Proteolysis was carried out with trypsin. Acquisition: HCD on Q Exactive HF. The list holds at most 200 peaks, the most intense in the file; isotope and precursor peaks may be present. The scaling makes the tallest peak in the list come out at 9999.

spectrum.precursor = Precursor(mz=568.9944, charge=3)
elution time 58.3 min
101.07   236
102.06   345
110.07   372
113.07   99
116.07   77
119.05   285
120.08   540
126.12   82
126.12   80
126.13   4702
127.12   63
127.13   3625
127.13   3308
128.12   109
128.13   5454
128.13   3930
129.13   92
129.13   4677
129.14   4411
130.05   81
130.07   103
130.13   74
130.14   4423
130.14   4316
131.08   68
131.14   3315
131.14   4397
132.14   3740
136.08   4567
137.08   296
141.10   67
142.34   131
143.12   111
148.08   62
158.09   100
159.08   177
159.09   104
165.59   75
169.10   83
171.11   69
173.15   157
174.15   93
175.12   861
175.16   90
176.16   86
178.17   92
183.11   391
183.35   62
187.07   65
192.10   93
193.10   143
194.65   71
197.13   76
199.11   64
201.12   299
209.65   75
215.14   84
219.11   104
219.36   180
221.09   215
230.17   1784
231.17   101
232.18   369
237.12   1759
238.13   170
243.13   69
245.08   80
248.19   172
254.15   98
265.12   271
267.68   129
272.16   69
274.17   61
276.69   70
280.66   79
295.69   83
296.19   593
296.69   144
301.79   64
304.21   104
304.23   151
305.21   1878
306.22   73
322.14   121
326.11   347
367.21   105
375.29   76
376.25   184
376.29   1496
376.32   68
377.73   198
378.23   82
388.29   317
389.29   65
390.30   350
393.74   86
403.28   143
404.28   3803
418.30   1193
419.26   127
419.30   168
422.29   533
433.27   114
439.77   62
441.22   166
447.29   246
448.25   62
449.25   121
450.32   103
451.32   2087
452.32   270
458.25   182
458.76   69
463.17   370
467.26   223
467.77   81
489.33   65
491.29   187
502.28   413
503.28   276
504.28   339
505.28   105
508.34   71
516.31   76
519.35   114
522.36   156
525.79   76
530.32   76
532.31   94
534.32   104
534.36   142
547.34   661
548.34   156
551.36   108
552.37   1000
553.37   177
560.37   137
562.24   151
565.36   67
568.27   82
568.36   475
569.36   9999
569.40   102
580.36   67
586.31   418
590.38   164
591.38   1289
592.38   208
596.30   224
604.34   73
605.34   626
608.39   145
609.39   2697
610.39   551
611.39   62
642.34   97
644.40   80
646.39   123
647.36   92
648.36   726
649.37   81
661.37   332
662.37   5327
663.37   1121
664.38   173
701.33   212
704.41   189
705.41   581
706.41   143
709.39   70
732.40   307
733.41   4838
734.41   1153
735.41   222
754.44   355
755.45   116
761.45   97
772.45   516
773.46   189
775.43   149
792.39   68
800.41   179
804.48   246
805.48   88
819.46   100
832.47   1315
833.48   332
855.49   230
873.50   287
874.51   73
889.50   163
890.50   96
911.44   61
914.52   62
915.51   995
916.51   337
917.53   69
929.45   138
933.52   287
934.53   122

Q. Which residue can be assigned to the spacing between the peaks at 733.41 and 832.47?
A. Gap: 99.06 | Match: valine (V) | Residue mass: 99.07

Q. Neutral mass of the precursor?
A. Subtract 1.00728 from the m/z and multiply the result by 3: 1703.961 Da.

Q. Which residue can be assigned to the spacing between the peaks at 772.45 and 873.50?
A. The distance between the peaks is 101.05, which fits the residue mass of threonine (T), 101.05.

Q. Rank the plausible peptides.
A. [TMTpro]-LEDAVTYGTK[TMTpro] (confidence 0.99)

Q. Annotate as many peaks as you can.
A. reporter ion at 128.13, b3 at 662.37, b4 at 733.41, reporter ion at 126.13, reporter ion at 129.13, immonium Y at 136.08, reporter ion at 130.14, reporter ion at 129.14, reporter ion at 131.14, reporter ion at 130.14, reporter ion at 128.13, reporter ion at 132.14, reporter ion at 127.13, reporter ion at 131.14, reporter ion at 127.13, y3 at 609.39, y1 at 451.32, tag ion at 305.21, int TY-28 at 237.12, b5 at 832.47, y3-18 at 591.38, b1 at 418.30, b4 13C at 734.41, b3 13C at 663.37, y2 at 552.37, b6-18 at 915.51, b2 at 547.34, y3-18^2+ at 296.19, a4 at 705.41, y3 13C at 610.39, y4 at 772.45, int VT-18 at 183.11, y4-18 at 754.44, a1 at 390.30, immonium E at 102.06, b6-18 13C at 916.51, b5 13C at 833.48, int VT at 201.12, immonium Y 13C at 137.08, b6 at 933.52, y5 at 873.50, int TY at 265.12, y1 13C at 452.32, a5 at 804.48, y5-18 at 855.49, b4 13C2 at 735.41, int YG at 221.09, y3-18 13C at 592.38, y4-18^2+ at 377.73, y4 13C at 773.46, int GT at 159.08, y2 13C at 553.37, b3 13C2 at 664.38, int TY-28 13C at 238.13, b1 13C at 419.30, y3-18^2+ 13C at 296.69, int YG-28 at 193.10, a4 13C at 706.41, y2-18 at 534.36, y2-18^2+ at 267.68, int TYG at 322.14, y4-18 13C at 755.45, a2 at 519.35, int AV-28 at 143.12, reporter ion at 128.12, int AVT-18 at 254.15, reporter ion at 129.13, a5 13C at 805.48, y4-18^2+ 13C at 378.23, reporter ion at 126.12, reporter ion at 126.12, int ED at 245.08, reporter ion at 130.13, tag ion 13C at 306.22, y5 13C at 874.51, y2^2+ at 276.69, int AVT at 272.16, int AV at 171.11, int GT-28 at 131.08, int DA at 187.07, reporter ion at 127.12, y3 13C2 at 611.39

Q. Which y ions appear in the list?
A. y1, y2, y3, y4 and y5.